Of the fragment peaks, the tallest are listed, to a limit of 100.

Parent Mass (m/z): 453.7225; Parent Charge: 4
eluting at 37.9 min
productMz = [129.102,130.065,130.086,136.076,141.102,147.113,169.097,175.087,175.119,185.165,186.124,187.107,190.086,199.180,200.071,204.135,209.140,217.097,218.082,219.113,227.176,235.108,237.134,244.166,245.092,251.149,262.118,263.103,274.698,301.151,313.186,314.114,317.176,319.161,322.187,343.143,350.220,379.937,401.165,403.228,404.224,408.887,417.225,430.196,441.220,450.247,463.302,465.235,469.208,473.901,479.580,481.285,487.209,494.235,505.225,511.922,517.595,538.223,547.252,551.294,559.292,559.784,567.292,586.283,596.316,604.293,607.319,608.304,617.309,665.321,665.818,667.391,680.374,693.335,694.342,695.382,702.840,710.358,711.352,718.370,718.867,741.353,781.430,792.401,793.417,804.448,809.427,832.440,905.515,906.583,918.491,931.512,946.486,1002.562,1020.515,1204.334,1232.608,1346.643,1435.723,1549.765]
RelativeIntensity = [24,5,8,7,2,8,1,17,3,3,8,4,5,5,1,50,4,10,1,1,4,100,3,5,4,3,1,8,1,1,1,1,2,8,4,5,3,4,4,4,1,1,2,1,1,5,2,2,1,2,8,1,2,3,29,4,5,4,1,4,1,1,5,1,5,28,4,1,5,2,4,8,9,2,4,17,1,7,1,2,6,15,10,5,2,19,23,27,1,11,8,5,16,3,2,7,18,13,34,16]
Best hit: DFNPDRLNVHVGEDGK
How sure: confident, 99%
Modifications: none
Chemical formula: C77H118N24O27
Share of listed intensity explained: 51%
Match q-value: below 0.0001
Source protein: Proteinase inhibitor I78 (SMACR_03762, A0A8S8ZMD2)
Species: Sordaria macrospora
Neutral mass: 1810.861 Da
Marked peaks: 147.113: y1 | 204.135: y2 | 319.161: y3 | 505.225: y5 | 604.293: y6 | 741.353: y7 | 1435.723: y13 | 718.370: y13²⁺ | 1549.765: y14 | 263.103: b2 | 129.102: y1-H2O | 130.086: y1-NH3 | 186.124: y2-H2O | 187.107: y2-NH3 | 301.151: y3-H2O | 430.196: y4-H2O | 586.283: y6-H2O | 245.092: b2-H2O | 235.108: a2 | 209.140: int. VH-CO | 237.134: int. VH | 262.118: int. FN | 401.165: int. VGED | 450.247: int. NVHV | 596.316: int. PDRLN | 695.382: int. PDRLNV

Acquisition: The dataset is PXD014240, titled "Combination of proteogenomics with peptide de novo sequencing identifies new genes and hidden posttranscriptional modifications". The sample was obtained from Sordaria macrospora. The sample: strain: R19027 (wild type); genotype: wild type; genome: PRJNA391581; material: mycelium; time: 7 days; medium: BMM liquid medium; method: trypsin digestion, pH 8. The protease used was trypsin.